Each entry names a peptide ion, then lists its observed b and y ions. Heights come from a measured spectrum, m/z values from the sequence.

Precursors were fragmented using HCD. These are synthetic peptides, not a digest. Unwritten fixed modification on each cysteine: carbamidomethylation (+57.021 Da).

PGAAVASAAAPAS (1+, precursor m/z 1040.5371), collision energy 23
226.12 5 b3
274.14 28 y3
297.16 24 b4
345.18 5 y4
396.22 66 b5
467.26 104 b6
487.25 2 y6
554.29 55 b7
574.28 14 y7
625.33 111 b8
645.32 20 y8
696.37 314 b9
744.39 5 y9
767.40 999 b10
864.46 29 b11
886.46 2 y11
935.49 79 b12

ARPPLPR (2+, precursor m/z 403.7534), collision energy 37
175.12 165 y1
211.63 9 b4²⁺
228.15 320 b2
241.66 56 y4²⁺
272.17 136 y2
290.18 248 y5²⁺
325.20 86 b3
368.23 38 y6²⁺
385.26 40 y3
482.31 367 y4
535.34 191 b5
579.36 999 y5
632.39 15 b6

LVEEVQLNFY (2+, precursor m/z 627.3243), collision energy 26
182.08 999 y1
213.16 459 b2
329.15 902 y2
342.20 172 b3
471.24 440 b4
570.31 358 b5
684.34 173 y5
698.37 397 b6
811.46 329 b7
925.50 544 b8
1072.57 514 b9

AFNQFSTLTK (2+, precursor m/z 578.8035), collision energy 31
147.11 304 y1
219.11 489 b2
248.16 504 y2
333.16 142 b3
361.24 203 y3
461.21 91 b4
462.29 193 y4
543.28 31 y9²⁺
549.32 664 y5
608.28 38 b5
696.39 975 y6
824.45 337 y7
938.49 999 y8

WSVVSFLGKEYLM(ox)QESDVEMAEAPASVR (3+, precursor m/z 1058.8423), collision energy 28
175.12 341 y1
274.12 193 b2
361.22 66 y3
373.19 192 b3
472.26 94 b4
529.31 999 y5
600.35 642 y6
706.36 113 b6
729.39 463 y7
800.43 520 y8
819.44 66 b7
931.47 287 y9
1060.51 390 y10
1133.60 109 b10
1159.58 84 y11
1274.60 686 y12
1296.66 192 b11
1361.64 554 y13
1409.75 118 b12
1490.68 65 y14

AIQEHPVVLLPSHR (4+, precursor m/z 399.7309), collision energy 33
156.59 3 y2²⁺
175.12 211 y1
185.13 74 b2
200.11 4 y3²⁺
248.63 243 y4²⁺
305.18 15 y5²⁺
312.18 63 y2
313.19 17 b3
399.21 281 y3
442.23 5 b4
496.26 999 y4
579.29 22 b5
599.35 4 b11²⁺
609.35 100 y5
722.43 62 y6
821.50 30 y7
874.48 46 b8
920.57 4 y8
987.56 8 b9
1017.62 12 y9

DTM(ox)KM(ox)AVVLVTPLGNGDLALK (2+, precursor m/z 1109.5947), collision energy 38
147.11 223 y1
260.20 222 y2
331.23 218 y3
364.12 225 b3
444.32 334 y4
492.21 148 b4
559.34 170 y5
616.37 182 y6
730.41 142 y7
787.43 351 y8
809.35 160 b7
997.57 999 y10
1098.62 437 y11
1197.68 213 y12
1310.77 157 y13

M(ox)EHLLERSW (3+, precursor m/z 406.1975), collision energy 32
205.10 144 y1
292.13 78 y2
414.14 110 b3
448.23 278 y3
463.23 487 b7²⁺
470.75 50 y7²⁺
535.27 27 y8²⁺
577.27 999 y4
690.36 480 y5
803.44 169 y6

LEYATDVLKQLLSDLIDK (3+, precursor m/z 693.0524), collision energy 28
147.11 31 y1
243.13 462 b2
262.14 63 y2
375.22 23 y3
402.23 7 y7²⁺
406.20 60 b3
477.23 20 b4
488.31 39 y4
581.31 19 b10²⁺
586.85 35 y10²⁺
603.33 27 y5
637.85 6 b11²⁺
643.39 29 y11²⁺
690.37 116 y6
750.44 55 y13²⁺
792.38 7 b7
800.96 167 y14²⁺
803.45 107 y7
836.48 230 y15²⁺
905.46 19 b8
916.53 55 y8
918.01 999 y16²⁺
982.53 182 y17²⁺
1033.56 18 b9
1044.59 58 y9
1161.61 23 b10
1172.69 36 y10
1274.70 6 b11
1285.77 19 y11

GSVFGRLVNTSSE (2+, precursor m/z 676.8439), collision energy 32
145.06 41 b2
148.06 614 y1
235.09 999 y2
244.13 129 b3
322.12 182 y3
391.20 26 b4
423.17 45 y4
465.76 24 b9²⁺
516.29 38 b10²⁺
537.22 44 y5
604.32 190 b6
717.40 158 b7
816.47 579 b8
905.47 43 y8
930.52 458 b9
962.49 403 y9
1031.56 246 b10
1109.56 393 y10
1118.60 314 b11
1205.63 82 b12
1208.63 17 y11

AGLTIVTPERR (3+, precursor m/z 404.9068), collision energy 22
129.07 38 b2
166.11 6 y2²⁺
175.12 12 y1
242.15 48 b3
279.16 15 y4²⁺
329.69 30 y5²⁺
331.22 35 y2
343.20 29 b4
379.22 171 y6²⁺
435.76 359 y7²⁺
456.28 5 b5
486.29 999 y8²⁺
519.80 3 b10²⁺
542.83 206 y9²⁺
557.32 15 y4
571.34 411 y10²⁺
658.36 9 y5
757.43 5 y6

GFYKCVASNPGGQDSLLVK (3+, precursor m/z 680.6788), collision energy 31
147.11 197 y1
205.10 63 b2
246.18 147 y2
359.27 70 y3
368.16 42 b3
378.18 10 b6²⁺
413.70 24 b7²⁺
430.25 5 y8²⁺
457.22 7 b8²⁺
472.35 29 y4
496.26 27 b4
507.28 999 y10²⁺
559.38 104 y5
564.31 18 y11²⁺
656.29 85 b5
674.41 107 y6
755.35 155 b6
802.47 46 y7
826.39 130 b7
841.39 8 b16²⁺
859.49 236 y8
913.42 83 b8
916.51 370 y9
1013.56 459 y10
1027.47 113 b9
1127.61 20 y11
1214.64 10 y12

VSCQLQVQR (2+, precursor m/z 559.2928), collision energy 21
175.12 182 y1
187.11 133 b2
303.18 259 y2
347.14 63 b3
386.23 4 y6²⁺
402.25 313 y3
466.24 999 y7²⁺
475.20 125 b4
509.76 479 y8²⁺
530.30 470 y4
588.28 183 b5
643.39 314 y5
716.34 141 b6
771.45 280 y6
815.41 133 b7
931.48 193 y7
943.47 93 b8
1018.51 95 y8